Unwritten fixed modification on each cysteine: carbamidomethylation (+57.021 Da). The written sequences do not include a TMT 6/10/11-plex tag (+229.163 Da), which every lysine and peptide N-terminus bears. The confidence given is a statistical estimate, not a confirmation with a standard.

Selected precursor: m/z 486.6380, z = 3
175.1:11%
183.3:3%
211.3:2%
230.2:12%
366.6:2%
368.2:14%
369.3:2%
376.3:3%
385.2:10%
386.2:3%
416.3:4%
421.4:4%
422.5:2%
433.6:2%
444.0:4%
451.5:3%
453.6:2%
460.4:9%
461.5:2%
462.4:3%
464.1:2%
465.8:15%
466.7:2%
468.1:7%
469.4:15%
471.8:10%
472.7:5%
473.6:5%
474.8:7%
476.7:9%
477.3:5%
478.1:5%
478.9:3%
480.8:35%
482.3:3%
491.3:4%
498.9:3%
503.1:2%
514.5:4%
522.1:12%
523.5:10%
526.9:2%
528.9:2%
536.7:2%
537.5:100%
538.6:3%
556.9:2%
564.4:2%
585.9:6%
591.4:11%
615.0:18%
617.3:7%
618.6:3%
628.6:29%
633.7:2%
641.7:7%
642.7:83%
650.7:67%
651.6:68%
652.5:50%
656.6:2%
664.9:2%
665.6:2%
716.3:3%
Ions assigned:
175.1 y1
385.2 y3
421.4 y5(2+)
522.1 y7(2+)
416.3 b1
617.3 b3
716.3 b4
537.5 b5(2+)
585.9 b6(2+)
642.7 b7(2+)
368.2 y3-NH3
480.8 precursor-H2O(3+)
369.3 y3-NH3 iso1
386.2 y3 iso1
Ranked matches:
* WSNVKPIR - 0.99
Mods: only the fixed ones; Chemical formula: C62[13C]8H114N16[15N]2O15; Calculated monoisotopic mass: 1456.8920 Da; Bond coverage: 6 of 7; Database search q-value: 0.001; Measured neutral mass: 1456.892 Da; Order taken from the database: S2-N3

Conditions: The sample was taken from Mus musculus. Cleaved with trypsin. Tandem mass spectra were obtained by CID. Fragment tolerance: 0.5 m/z.